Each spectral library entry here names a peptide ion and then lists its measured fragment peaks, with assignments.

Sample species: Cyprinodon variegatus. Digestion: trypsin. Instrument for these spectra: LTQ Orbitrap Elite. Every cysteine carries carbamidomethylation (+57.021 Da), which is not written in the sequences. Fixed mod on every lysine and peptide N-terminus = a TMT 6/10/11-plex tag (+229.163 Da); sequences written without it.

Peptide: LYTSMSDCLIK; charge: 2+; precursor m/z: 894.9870
136.075	3	imm. Y
156.122	2	?
173.150	4	?
186.153	3	?
188.160	6	?
205.123	2	?
230.170	85	whole tag
248.180	3	?
251.248	67	?
255.249	100	?
255.261	56	?
257.255	36	?
257.268	23	?
259.262	25	?
261.269	28	?
283.952	2	?
315.259	20	a1
343.254	23	b1
363.096	2	internal-SDC
365.651	2	?
376.276	19	y1
426.048	2	?
429.089	10	?
478.321	3	a2
485.066	2	?
489.360	10	y2
506.317	15	b2
511.095	2	?
525.068	4	?
529.625	3	?
533.178	2	?
556.021	2	?
563.341	2	?
586.321	3	?
602.446	3	y3
607.362	8	b3
609.029	2	?
676.383	3	b4-H2O
694.397	12	b4
722.370	2	?
728.599	3	?
762.471	11	y4
825.432	5	b5
858.514	2	?
869.009	3	?
869.301	3	?
896.843	3	?
1027.488	14	b7
1031.155	3	?
1142.516	4	?
1159.525	6	a8
1176.968	4	?
1184.953	3	?
1187.516	10	b8
1281.766	3	?
1288.923	3	?
1302.780	4	?
1306.537	4	?
1330.599	3	?
1522.656	3	?
1615.833	5	?
1621.396	4	?
1631.812	7	?
1689.932	5	?
Confidence: confident, 99%

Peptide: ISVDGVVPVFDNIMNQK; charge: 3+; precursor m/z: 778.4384
120.081	11	imm. F
125.282	3	?
151.463	3	?
169.133	34	internal-VP-CO
173.150	3	?
197.129	27	internal-VP
230.077	5	internal-DN
230.170	33	whole tag
249.123	4	?
251.248	26	?
255.249	36	?
255.261	18	?
257.255	9	?
257.268	10	?
259.275	7	?
263.103	4	internal-FD
295.972	3	?
343.254	11	b1
376.275	20	y1
377.146	7	internal-FDN
382.994	4	?
429.091	8	?
430.286	13	b2
444.584	90	?
459.223	11	internal-PVFD
487.309	4	y2-NH3
489.653	3	?
501.361	4	a3
504.334	20	y2
528.246	3	?
529.355	7	b3
545.272	4	?
546.389	3	?
573.266	8	internal-PVFDN
590.412	3	?
601.353	4	y3-NH3
608.276	3	?
618.376	23	y3
644.381	30	b4
701.403	86	b5
715.384	3	?
749.418	42	y4
754.870	4	?
772.476	51	a6
783.599	4	?
800.471	100	b6
862.500	4	y5
871.536	5	?
873.159	4	?
896.993	4	?
899.539	55	b7
907.703	5	?
1070.283	4	?
1165.317	3	?
1168.068	4	?
1238.645	4	y8
1367.385	5	?
1367.568	4	?
1478.418	5	?
1647.176	6	?
1702.542	5	?
1772.883	5	?
1935.005	5	?
1995.891	5	?
Confidence: confident, 99%

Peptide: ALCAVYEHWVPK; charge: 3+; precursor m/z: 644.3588
102.055	3	imm. E
110.071	66	imm. H
136.076	26	imm. Y
159.091	14	imm. W
173.150	4	?
221.103	5	?
230.170	47	whole tag
251.248	55	?
255.249	96	?
255.261	62	?
257.255	30	?
257.268	26	?
258.160	4	?
261.268	22	?
267.108	7	?
273.212	4	a1
296.150	7	?
301.207	12	b1
301.244	3	?
309.155	3	?
324.144	4	?
330.270	3	?
376.275	41	y1
378.177	3	?
408.789	4	?
414.291	12	b2
463.308	8	?
464.270	5	?
473.328	100	y2
483.312	5	?
489.359	13	?
535.307	11	?
552.334	5	?
572.395	17	y3
574.321	27	b3
576.392	7	?
602.444	4	?
617.363	9	?
635.370	7	?
647.428	10	?
663.365	32	?
689.475	13	?
716.431	11	a5
733.437	4	?
744.426	56	b5
758.475	4	y4
776.448	15	?
859.582	6	?
888.557	12	?
889.078	5	?
907.488	24	b6
959.585	25	?
1008.535	6	a7
1036.532	37	b7
1044.686	12	?
1072.666	15	?
1127.711	5	?
1129.696	36	?
1173.591	9	b8
1214.782	8	?
1242.780	11	?
1311.805	8	?
1329.816	10	?
1774.121	7	?
Confidence: confident, 99%